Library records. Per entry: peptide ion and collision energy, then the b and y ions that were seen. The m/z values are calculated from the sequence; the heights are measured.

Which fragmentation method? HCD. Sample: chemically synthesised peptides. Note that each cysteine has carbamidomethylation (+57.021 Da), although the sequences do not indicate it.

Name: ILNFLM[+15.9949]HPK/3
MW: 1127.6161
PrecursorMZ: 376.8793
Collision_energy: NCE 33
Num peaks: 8
147.113 55 y1
227.175 14 b2
244.166 100 y2
321.176 15 y5^2
381.224 47 y3
528.260 41 y4
641.344 34 y5
788.412 24 y6

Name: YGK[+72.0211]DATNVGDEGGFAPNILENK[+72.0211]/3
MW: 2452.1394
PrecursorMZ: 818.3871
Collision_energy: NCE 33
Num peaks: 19
110.071 3 y1^2
421.208 9 b3
450.245 26 y7^2
462.219 23 y3
485.764 3 y8^2
536.235 13 b4
575.304 32 y4
607.272 6 b5
688.388 13 y5
802.430 13 y6
822.363 16 b7
899.483 100 y7
921.431 14 b8
970.520 38 y8
1093.480 7 b10
1117.589 13 y9
1174.610 6 y10
1231.632 20 y11
1336.565 9 b13

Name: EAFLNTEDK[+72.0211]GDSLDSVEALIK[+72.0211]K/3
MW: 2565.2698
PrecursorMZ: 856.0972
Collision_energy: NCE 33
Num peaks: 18
147.113 33 y1
201.087 33 b2
347.229 100 y2
348.155 34 b3
460.313 44 y3
461.239 6 b4
573.397 26 y4
575.282 17 b5
644.434 45 y5
676.330 6 b6
773.477 78 y6
872.545 16 y7
920.400 6 b8
959.577 37 y8
1074.604 75 y9
1187.688 11 y10
1274.720 8 y11
1446.769 9 y13

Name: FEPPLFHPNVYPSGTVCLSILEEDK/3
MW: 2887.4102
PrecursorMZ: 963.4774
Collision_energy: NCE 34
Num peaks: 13
147.113 67 y1
262.140 82 y2
277.118 100 b2
633.309 58 y5
774.385 53 y14^2
833.425 100 y7
868.435 51 b7
1079.528 46 y19^2
1079.531 46 b9
1106.540 63 y9
1306.656 65 y11
1306.657 65 y23^2
1547.762 93 y14

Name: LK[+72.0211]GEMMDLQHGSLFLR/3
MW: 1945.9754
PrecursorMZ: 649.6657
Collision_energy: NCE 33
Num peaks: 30
175.119 21 y1
288.203 8 y2
314.207 31 b2
371.229 8 b3
415.238 24 y7^2
435.271 10 y3
479.267 3 y8^2
500.271 4 b4
535.809 11 y9^2
548.355 8 y4
593.322 14 y10^2
631.312 2 b5
635.388 14 y5
658.843 18 y11^2
692.409 85 y6
700.321 1 b12^2
724.363 29 y12^2
762.352 1 b6
788.884 10 y13^2
817.395 88 y14^2
829.468 100 y7
877.379 8 b7
917.453 17 y15^2
957.526 46 y8
1070.611 23 y9
1185.637 36 y10
1316.678 19 y11
1447.719 7 y12
1576.761 1 y13
1633.782 1 y14

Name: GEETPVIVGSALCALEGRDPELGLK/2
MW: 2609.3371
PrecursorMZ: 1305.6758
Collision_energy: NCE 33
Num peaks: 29
147.113 27 y1
187.071 34 b2
260.197 10 y2
316.114 15 b3
317.218 24 y3
417.162 28 b4
430.302 28 y4
514.214 18 b5
613.283 28 b6
656.398 100 y6
726.367 25 b7
825.435 12 b8
893.462 11 y17^2
942.996 11 y18^2
984.547 45 y9
999.538 17 y19^2
1097.599 45 y21^2
1113.590 15 y10
1148.122 9 y22^2
1226.674 8 y11
1297.711 18 y12
1457.742 30 y13
1570.826 23 y14
1641.863 19 y15
1728.895 18 y16
1785.916 60 y17
1884.985 52 y18
1954.954 24 b19
1998.069 14 y19

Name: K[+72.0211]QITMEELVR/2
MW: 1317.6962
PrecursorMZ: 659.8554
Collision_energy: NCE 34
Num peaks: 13
175.119 18 y1
274.187 4 y2
329.182 56 b2
387.271 8 y3
442.266 13 b3
516.314 10 y4
543.314 2 b4
645.357 14 y5
776.397 23 y6
877.445 76 y7
932.439 2 b7
990.529 100 y8
1118.587 22 y9

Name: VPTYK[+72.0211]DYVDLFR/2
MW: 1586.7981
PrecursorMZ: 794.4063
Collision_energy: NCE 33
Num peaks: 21
175.119 23 y1
197.128 22 b2
298.176 15 b3
322.187 10 y2
435.271 47 y3
461.239 6 b4
550.298 25 y4
564.290 4 y8^2
645.822 9 y9^2
649.367 20 y5
661.356 2 b5
744.872 57 y11^2
776.383 5 b6
812.430 56 y6
927.457 100 y7
939.446 4 b7
1127.573 91 y8
1153.541 4 b9
1290.636 74 y9
1391.684 81 y10
1488.737 12 y11

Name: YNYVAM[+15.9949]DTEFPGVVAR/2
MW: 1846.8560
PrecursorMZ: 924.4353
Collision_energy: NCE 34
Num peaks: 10
175.119 100 y1
278.114 98 b2
345.224 10 y3
441.177 31 b3
501.314 12 y5
598.367 49 y6
745.436 24 y7
975.526 33 y9
1090.553 36 y10
1308.625 21 y12

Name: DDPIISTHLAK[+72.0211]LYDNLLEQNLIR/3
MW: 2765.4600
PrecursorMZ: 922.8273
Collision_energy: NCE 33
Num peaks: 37
175.119 29 y1
231.061 6 b2
288.203 15 y2
328.114 41 b3
401.287 7 y3
441.198 23 b4
515.330 16 y4
554.282 10 b5
614.338 1 y10^2
632.333 14 b11^2
641.314 2 b6
643.389 35 y5
688.875 2 b12^2
742.362 1 b7
770.406 2 b13^2
772.431 79 y6
879.421 8 b8
884.941 1 b15^2
885.515 100 y7
941.483 8 b16^2
992.505 13 b9
998.599 17 y8
1062.547 1 b18^2
1063.542 29 b10
1112.642 27 y9
1126.576 1 b19^2
1163.642 2 y19^2
1227.669 36 y10
1263.658 36 b11
1376.742 19 b12
1390.733 24 y11
1503.817 8 y12
1539.805 3 b13
1654.832 3 b14
1703.933 3 y13
1768.875 2 b15
1774.970 2 y14

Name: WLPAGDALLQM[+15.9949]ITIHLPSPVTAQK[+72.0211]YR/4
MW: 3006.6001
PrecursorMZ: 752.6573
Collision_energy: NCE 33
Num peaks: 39
175.119 9 y1
300.171 22 b2
333.682 4 y4^2
338.182 14 y2
369.201 2 y5^2
419.725 5 y6^2
490.268 3 y12^3
517.785 15 y8^2
538.298 24 y3
561.301 1 y9^2
609.828 4 y10^2
666.357 43 y4
666.370 43 y11^2
711.346 5 b7
734.899 4 y12^2
737.394 39 y5
824.430 7 b8
838.442 94 y6
838.945 5 b15^2
841.965 2 y14^2
898.507 3 y15^2
937.510 13 y7
937.514 13 b9
972.025 7 y16^2
1034.563 18 y8
1036.054 4 y17^2
1036.056 4 b19^2
1065.573 2 b10
1092.596 3 y18^2
1121.595 9 y9
1149.138 4 y19^2
1184.656 2 y20^2
1218.648 100 y10
1270.681 4 y22^2
1306.199 3 y23^2
1331.732 14 y11
1468.791 10 y12
1581.875 2 y13
1682.922 2 y14

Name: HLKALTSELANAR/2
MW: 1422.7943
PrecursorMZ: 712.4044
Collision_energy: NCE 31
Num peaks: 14
175.119 100 y1
246.156 11 y2
337.185 6 y6^2
360.199 19 y3
431.236 46 y4
487.767 5 y9^2
523.285 1 y10^2
544.320 35 y5
587.333 1 y11^2
625.349 2 b12^2
673.363 27 y6
760.395 24 y7
861.442 66 y8
1045.564 4 y10